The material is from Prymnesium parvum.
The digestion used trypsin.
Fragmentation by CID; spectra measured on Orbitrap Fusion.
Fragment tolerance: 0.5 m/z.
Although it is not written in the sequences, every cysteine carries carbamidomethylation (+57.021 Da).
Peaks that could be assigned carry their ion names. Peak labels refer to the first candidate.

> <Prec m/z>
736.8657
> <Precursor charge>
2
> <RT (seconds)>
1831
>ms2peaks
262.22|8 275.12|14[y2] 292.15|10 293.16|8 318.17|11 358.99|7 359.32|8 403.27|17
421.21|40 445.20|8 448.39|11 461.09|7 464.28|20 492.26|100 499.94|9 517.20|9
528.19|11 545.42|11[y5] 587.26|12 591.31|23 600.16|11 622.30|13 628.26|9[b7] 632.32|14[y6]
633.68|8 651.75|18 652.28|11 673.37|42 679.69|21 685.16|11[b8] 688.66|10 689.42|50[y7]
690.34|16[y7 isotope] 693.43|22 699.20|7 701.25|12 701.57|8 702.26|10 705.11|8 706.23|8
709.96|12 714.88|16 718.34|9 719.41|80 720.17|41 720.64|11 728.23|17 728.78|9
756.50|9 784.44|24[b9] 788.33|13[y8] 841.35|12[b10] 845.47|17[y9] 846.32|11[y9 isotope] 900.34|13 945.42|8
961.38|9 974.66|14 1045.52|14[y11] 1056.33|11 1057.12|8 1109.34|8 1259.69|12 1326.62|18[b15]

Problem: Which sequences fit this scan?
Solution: VAAGEAEGVGSQAAQK
Probability correct: 99%

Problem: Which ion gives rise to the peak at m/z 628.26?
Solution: The ion at m/z 628.26 is b7, corresponding to the first 7 residues (VAAGEAE), charge 1+.

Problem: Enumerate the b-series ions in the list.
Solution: b7, b8, b9, b10 and b15.

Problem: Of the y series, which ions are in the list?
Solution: y2, y5, y6, y7, y8, y9 and y11.

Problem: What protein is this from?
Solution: Uncharacterized protein (AB1Y20_000324, A0AB34K7L2), residues 318 to 333.